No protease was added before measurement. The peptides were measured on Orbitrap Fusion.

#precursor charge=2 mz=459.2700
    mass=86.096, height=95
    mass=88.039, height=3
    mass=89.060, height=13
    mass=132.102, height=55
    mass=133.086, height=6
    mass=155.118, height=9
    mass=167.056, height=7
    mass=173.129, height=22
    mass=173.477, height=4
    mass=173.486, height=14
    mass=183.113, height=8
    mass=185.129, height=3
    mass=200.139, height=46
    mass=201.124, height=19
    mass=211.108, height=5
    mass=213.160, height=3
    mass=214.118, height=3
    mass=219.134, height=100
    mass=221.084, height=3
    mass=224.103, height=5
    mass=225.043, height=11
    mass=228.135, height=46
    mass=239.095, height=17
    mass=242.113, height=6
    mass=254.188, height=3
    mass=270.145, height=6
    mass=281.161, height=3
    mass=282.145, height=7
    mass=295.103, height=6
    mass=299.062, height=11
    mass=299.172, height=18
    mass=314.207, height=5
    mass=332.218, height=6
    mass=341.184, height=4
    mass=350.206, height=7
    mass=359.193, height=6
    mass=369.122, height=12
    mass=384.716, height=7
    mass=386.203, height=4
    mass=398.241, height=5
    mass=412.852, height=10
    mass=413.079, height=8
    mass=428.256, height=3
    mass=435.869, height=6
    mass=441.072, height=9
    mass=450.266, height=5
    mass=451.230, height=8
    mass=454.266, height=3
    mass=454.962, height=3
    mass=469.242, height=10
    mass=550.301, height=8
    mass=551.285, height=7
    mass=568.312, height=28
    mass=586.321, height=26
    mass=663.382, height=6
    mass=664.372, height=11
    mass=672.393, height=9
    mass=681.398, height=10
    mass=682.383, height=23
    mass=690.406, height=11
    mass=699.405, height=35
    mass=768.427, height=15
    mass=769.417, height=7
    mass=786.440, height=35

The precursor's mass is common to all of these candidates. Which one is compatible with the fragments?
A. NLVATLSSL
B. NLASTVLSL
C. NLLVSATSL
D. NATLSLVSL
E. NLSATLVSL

B. Matching the b and y ions to the spectrum gives 7 for A, 10 for B, 6 for C, 4 for D and 7 for E.

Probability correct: 0.99
Identified fragments: 132.102 y1+ +L, 219.134 y2+ +S, 332.218 y3+ +L, 690.406 y7+, 228.135 b2+ +NL, 299.172 b3+ +A, 386.203 b4+ +S, 586.321 b6+ +TV, 699.405 b7+ +L, 786.440 b8+ +S, 201.124 y2-H2O+, 314.207 y3-H2O+, 672.393 y7-H2O+, 211.108 b2-NH3+, 281.161 b3-H2O+, 282.145 b3-NH3+, 469.242 b5-H2O+, 568.312 b6-H2O+, 681.398 b7-H2O+, 682.383 b7-NH3+, 768.427 b8-H2O+, 769.417 b8-NH3+, 200.139 a2+, 450.266 precursor-H2O++, 185.129 internal-LA, 213.160 internal-VL, 359.193 internal-ASTV, 86.096 Imm-L/I